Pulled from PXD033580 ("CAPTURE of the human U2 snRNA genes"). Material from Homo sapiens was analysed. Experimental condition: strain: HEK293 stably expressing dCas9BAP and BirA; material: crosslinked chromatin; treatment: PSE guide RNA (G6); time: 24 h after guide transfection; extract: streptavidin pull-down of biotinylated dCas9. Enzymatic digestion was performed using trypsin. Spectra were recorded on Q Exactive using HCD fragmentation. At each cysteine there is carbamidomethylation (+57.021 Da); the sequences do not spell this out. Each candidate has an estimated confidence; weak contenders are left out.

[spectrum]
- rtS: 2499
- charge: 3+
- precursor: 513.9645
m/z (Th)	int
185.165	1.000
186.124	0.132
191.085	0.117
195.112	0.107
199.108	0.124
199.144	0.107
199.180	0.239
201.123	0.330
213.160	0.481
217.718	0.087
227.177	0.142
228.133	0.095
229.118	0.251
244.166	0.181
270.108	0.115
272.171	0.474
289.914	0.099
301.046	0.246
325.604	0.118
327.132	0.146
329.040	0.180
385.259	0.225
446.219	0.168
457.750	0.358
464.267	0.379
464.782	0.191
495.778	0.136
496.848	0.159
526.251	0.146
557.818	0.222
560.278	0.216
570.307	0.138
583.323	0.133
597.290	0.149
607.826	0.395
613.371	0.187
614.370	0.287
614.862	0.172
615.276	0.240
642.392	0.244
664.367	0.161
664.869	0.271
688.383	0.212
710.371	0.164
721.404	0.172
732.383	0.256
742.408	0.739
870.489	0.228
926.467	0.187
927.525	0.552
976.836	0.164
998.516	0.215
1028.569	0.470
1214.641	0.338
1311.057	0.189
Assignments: 185.17 -> a2, 186.12 -> GK internal, 199.18 -> LL-CO internal, 213.16 -> b2, 227.18 -> LL internal, 272.17 -> y2, 385.26 -> y3, 464.27 -> b9++, 570.31 -> y9-H2O++, 607.83 -> y10++, 613.37 -> y4, 664.37 -> y11++, 742.41 -> y5, 870.49 -> y6, 927.53 -> b9, 1028.57 -> y8, 1214.64 -> y10
Suggested sequence: VLLGETGKEK(succ)LPR (85%)
Modifications: succinylation on K10; Calculated monoisotopic mass: 1538.8668 Da; Error: +3.2 ppm; From protein: Small ribosomal subunit protein uS17 (RPS11, P62280); Residues: 23-35; Taxon: Homo sapiens